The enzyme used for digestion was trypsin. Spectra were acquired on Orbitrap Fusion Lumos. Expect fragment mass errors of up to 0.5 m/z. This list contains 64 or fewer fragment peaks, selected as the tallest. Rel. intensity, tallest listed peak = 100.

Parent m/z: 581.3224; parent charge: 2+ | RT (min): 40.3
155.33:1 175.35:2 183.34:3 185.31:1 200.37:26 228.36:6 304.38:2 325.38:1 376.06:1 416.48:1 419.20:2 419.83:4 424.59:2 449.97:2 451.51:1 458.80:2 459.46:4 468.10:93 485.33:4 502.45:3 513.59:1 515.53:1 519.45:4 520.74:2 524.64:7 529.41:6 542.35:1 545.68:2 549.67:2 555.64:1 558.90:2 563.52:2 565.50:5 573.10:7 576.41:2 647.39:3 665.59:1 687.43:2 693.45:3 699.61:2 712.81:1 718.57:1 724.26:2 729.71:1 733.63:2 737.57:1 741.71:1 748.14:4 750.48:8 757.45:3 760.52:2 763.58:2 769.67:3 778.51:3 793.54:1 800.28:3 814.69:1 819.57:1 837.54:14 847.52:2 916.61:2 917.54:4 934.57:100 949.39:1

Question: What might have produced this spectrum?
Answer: {"NLPSGKNYLR": "99%"}

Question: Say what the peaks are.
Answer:
200.37	a2+
468.10	y8++
565.50	y4+
750.48	y6+
837.54	y7+
917.54	y8-NH3+
934.57	y8+

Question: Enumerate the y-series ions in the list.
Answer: y4, y6, y7 and y8.

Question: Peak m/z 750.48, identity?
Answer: Identity of m/z 750.48: y6+ - the last 6 residues (GKNYLR), charge 1+.